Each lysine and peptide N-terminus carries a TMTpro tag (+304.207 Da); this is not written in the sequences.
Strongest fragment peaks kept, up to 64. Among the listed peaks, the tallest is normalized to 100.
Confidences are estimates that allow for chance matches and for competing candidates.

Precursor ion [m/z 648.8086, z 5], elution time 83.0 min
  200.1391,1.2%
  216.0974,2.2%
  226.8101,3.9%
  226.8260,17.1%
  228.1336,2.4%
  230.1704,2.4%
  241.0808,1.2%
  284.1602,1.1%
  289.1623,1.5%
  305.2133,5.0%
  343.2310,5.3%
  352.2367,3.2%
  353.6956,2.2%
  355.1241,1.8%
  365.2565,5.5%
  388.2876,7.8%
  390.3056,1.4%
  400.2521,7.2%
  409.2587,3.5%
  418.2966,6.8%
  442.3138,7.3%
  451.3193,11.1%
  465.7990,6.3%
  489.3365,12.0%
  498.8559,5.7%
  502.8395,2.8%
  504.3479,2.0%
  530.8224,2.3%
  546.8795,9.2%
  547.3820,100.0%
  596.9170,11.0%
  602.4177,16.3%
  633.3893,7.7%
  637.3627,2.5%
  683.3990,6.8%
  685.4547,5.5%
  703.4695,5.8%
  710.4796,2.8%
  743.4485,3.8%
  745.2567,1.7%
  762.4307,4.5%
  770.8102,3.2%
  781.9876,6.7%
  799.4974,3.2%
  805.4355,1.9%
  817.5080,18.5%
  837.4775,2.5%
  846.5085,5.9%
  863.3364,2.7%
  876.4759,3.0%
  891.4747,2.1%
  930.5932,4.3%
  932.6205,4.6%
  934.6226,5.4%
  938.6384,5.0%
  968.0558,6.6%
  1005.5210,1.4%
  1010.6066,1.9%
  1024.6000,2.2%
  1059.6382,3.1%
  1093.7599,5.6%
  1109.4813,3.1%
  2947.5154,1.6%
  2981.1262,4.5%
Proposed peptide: LALTNLEAKEENLVPLKK [0.99]
Modifications: only the fixed ones
Chemical formula: C123[13C]28H259N27[15N]8O40
Monoisotopic mass: 3239.0011 Da
Intensity explained: 68%
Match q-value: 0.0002
Protein's organism: Bdellovibrio bacteriovorus
Precursor neutral mass: 3239.007 Da
Matched peaks:
internal NL-CO: 200.1391
internal TN: 216.0974
internal NL: 228.1336
cleaved tag: 305.2133
y4^3: 365.2565
a1: 390.3056
b1: 418.2966
y2^2: 442.3138
y1: 451.3193
b2: 489.3365
y3^2: 498.8559
internal AK: 504.3479
y4^2: 547.3820
y5^2: 596.9170
b3: 602.4177
internal EAK: 633.3893
b4-H2O: 685.4547
b4: 703.4695
y7^2: 710.4796
internal EAKE: 762.4307
y12^3: 770.8102
b9^2: 781.9876
b5-H2O: 799.4974
internal KEEN: 805.4355
b5: 817.5080
b10^2: 846.5085
b6: 930.5932
b12^2: 968.0558
b13^2: 1024.6000
b7: 1059.6382
y4: 1093.7599

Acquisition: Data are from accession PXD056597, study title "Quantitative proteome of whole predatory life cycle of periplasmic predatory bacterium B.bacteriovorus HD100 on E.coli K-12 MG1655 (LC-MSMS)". The sample is from Bdellovibrio bacteriovorus HD100. For digestion, trypsin was used. Acquired on Orbitrap Fusion Lumos.